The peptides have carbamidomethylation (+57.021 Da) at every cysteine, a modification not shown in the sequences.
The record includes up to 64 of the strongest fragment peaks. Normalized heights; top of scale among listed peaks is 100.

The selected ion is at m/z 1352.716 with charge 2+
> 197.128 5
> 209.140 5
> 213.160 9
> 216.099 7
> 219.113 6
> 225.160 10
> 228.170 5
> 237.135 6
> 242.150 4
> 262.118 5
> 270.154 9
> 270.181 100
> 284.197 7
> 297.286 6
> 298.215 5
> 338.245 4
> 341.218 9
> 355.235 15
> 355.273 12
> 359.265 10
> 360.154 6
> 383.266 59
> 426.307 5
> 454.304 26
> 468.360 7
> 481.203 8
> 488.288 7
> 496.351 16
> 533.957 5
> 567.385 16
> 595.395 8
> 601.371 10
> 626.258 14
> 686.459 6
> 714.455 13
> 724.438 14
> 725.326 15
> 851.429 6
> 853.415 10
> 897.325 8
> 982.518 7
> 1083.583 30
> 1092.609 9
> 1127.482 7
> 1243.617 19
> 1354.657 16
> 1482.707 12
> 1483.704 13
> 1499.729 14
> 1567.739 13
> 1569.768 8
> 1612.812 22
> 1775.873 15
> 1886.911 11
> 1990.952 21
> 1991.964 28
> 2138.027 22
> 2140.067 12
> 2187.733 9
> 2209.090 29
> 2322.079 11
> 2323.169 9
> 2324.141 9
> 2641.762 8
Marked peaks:
- 359.27: y3 +KLV
- 595.40: y5 +HV
- 724.44: y6 +E
- 1083.58: y9 +PFD
- 1243.62: y10 +C
- 1499.73: y12 +QQ
- 1612.81: y13 +L
- 1775.87: y14 +Y
- 1990.95: y16 +SQ
- 2138.03: y17 +F
- 2209.09: y18 +A
- 270.18: b3 +GLV
- 383.27: b4 +L
- 496.35: b5 +I
- 567.39: b6 +A
- 714.46: b7 +F
- 1092.61: b10 +SQY
- 213.16: y2-18
- 1354.66: y11-17
- 1482.71: y12-17
- 1886.91: y15-17
- 355.27: a4
- 686.46: a7
- 209.14: internal-HV-28
- 216.10: internal-SQ
- 219.11: internal-AF
- 228.17: internal-VK
- 237.14: internal-HV
- 242.15: internal-LQ
- 298.22: internal-LIA
- 360.15: internal-PFD
- 481.20: internal-DEHV
- 626.26: internal-PFDEH
- 725.33: internal-PFDEHV
- 1483.70: y12-17+i
- 1991.96: y16+i
Likeliest peptide: GLVLIAFSQYLQQCPFDEHVKLV [near certain]
Elemental formula: C126H194N30O34S
Intensity explained: 71%
Backbone bonds with an ion: 13 of 22
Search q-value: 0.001
Protein match: Albumin (ALB, P02769)
Location: 45-67
Precursor neutral mass: 2703.417 Da

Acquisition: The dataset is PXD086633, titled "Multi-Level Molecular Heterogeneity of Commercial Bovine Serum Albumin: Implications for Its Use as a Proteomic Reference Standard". Sampled organism(s): Bos taurus. Sample details: material: commercial serum albumin preparation; commercial source: Merck-Sigma; extract: reduced, carbamidomethylated, trypsin digest. Peptides were produced with trypsin as the protease. Spectra were recorded on Q Exactive using HCD fragmentation.